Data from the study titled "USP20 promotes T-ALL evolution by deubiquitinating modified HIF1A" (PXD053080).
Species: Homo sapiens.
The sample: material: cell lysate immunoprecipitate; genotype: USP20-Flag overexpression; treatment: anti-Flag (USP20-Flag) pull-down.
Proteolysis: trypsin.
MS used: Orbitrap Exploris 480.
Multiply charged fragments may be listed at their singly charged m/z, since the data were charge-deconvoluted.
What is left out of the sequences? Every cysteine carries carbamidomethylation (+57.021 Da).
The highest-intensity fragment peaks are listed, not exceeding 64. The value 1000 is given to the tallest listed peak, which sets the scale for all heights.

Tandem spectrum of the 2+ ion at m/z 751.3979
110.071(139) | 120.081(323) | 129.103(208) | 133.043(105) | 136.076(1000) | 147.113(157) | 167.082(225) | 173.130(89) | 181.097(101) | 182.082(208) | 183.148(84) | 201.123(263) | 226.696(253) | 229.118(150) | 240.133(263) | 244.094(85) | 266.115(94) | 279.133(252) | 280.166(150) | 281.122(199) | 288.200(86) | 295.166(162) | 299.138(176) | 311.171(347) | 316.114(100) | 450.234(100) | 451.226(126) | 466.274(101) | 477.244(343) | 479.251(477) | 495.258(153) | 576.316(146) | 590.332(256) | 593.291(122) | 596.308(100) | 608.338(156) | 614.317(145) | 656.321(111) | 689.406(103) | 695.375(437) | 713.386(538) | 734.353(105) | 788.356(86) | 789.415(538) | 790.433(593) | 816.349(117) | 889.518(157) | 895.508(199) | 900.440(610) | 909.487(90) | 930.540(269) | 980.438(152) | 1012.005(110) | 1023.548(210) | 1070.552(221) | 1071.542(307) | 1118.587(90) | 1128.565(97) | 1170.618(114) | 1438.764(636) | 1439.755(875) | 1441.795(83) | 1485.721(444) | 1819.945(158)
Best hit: GTVLDQVPVNPSLY (prob. 0.90)
Mods: none; Calculated mass: 1500.7824 Da; Mass error: -0.8 ppm; Backbone bonds with an ion: 6 of 13; Cleavage: one end was not made by the enzyme; Order not fixed by the main ion series: G1-Q6, P8-V9, P11-S12
Fragment annotation:
136.076  imm. Y
182.082  y1
240.133  b3-H2O
295.166  y2
311.171  internal PVN
479.251  y4
495.258  internal PVNPS
593.291  y5
596.308  b6-H2O
608.338  internal PVNPSL
614.317  b6
695.375  b7-H2O
713.386  b7
789.415  y7
1023.548  b10